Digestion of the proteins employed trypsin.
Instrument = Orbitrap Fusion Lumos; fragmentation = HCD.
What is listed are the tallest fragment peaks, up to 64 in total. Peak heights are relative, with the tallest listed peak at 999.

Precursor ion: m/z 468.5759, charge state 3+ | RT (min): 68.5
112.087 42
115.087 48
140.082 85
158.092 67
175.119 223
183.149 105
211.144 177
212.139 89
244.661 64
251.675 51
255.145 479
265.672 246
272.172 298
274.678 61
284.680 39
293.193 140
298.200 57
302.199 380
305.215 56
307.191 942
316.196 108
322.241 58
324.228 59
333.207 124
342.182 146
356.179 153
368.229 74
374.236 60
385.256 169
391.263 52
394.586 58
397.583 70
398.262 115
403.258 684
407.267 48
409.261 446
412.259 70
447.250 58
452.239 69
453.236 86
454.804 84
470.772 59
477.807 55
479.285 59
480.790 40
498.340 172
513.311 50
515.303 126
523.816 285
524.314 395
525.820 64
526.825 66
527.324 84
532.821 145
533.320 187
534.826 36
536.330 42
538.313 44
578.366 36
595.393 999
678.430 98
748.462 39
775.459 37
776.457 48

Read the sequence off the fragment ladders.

Precursor at m/z 468.5759 and 3+, hence neutral mass 1402.706 Da.

y series read C-terminus first; origin at water plus a proton (19.018):
y1 175.119: +156.101 = R
y2 272.172: +97.053 = P
y3 385.256: +113.084 = L/I
y4 498.340: +113.084 = L/I
y5 595.393: +97.053 = P
From the final y ion to the whole peptide (MH+): 808.32 = unidentified residues

Putting the steps together: (808.32 Da)PLLPR. This is not a full sequence. Mass does not tell L from I, so L stands for either.

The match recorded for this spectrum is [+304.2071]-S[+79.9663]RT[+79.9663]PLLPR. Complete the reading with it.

[+304.2071]-S[+79.9663]RT[+79.9663] weighs 808.321, for the gap of 808.32.
Peptide mass: 1402.706 Da (calculated).

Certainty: 0.99
Peak identities:
y1 +R: 175.12
y2 +P: 272.17
y3 +L: 385.26
y4 +L: 498.34
y5 +P: 595.39
y5(2+): 298.20
y1-NH3: 158.09
y2-NH3: 255.15
y3-NH3: 368.23
y5-NH3: 578.37
y6-H3PO4: 678.43
b2-H3PO4(2+): 265.67
b3-H3PO4(2+): 356.18
int PLL: 324.23
imm R-NH3: 112.09
tag ion: 305.22